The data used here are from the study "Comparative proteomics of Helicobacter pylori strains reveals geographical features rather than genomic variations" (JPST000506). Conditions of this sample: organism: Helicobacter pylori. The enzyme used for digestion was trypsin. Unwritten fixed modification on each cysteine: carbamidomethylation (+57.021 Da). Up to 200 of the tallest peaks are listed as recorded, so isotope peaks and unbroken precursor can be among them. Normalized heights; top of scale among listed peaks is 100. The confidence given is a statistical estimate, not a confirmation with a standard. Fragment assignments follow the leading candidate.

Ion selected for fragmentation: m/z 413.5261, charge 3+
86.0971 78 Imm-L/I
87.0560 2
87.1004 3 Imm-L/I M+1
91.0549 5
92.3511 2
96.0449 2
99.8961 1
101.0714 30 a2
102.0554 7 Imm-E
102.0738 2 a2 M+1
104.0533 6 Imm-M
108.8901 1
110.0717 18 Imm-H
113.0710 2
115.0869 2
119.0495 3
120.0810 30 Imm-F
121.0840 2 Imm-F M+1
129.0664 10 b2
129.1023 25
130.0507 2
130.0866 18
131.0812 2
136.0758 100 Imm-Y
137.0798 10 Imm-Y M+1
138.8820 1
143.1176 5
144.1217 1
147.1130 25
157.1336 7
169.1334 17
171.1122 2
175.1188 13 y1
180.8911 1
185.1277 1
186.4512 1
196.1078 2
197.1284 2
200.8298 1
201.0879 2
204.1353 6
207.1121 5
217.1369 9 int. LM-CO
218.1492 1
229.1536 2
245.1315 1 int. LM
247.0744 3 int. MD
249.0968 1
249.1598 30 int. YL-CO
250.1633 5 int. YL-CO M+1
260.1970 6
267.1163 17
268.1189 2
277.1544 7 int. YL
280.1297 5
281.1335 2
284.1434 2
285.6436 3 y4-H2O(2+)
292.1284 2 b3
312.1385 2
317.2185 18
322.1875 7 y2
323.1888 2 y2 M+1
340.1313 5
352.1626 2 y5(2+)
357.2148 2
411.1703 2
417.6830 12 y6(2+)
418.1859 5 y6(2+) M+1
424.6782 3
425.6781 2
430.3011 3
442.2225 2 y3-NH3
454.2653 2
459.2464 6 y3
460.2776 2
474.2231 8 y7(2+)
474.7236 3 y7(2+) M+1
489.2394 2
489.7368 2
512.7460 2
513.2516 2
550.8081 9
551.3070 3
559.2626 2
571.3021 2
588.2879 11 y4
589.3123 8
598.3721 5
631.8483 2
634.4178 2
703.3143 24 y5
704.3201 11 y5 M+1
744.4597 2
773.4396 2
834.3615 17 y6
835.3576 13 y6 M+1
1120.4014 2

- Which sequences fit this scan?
  GAYLMDEHFR (0.99)